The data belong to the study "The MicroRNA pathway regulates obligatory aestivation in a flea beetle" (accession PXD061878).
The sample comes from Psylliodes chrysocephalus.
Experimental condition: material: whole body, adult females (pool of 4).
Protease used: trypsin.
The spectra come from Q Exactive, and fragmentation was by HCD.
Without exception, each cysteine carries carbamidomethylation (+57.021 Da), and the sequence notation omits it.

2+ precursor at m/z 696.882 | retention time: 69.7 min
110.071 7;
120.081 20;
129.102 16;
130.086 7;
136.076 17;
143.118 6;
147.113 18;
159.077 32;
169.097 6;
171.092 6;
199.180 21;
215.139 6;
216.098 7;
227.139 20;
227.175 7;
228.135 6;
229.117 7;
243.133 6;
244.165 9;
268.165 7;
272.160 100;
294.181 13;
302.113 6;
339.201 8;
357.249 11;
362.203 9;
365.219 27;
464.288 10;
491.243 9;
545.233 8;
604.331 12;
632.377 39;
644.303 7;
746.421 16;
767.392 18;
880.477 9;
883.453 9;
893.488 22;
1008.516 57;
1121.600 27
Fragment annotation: {"y1 +K": 147.113, "y2 +F": 294.181, "y3 +A": 365.219, "y4 +V": 464.288, "y6 +PA": 632.377, "y7 +N": 746.421, "y8 +F": 893.488, "y9 +D": 1008.516, "y10 +I": 1121.600, "b2 +TG": 159.077, "b3 +L": 272.160, "y1-H2O": 129.102, "y1-NH3": 130.086, "a3": 244.165, "PA internal": 169.097, "LI-CO internal": 199.180, "LI internal": 227.175, "ID internal": 229.117, "PAV internal": 268.165, "PAVA internal": 339.201, "imm. F": 120.081}
Possible identities: {"TGLIDFNPAVAFK": "firm, 99%"}
Elemental formula: C66H101N15O18
Theoretical neutral mass: 1391.7449 Da
Explained intensity: 72%
Organism: Psylliodes chrysocephalus
Measured neutral mass: 1391.749 Da
Order not shown by the fragments: T1-G2, P8-A9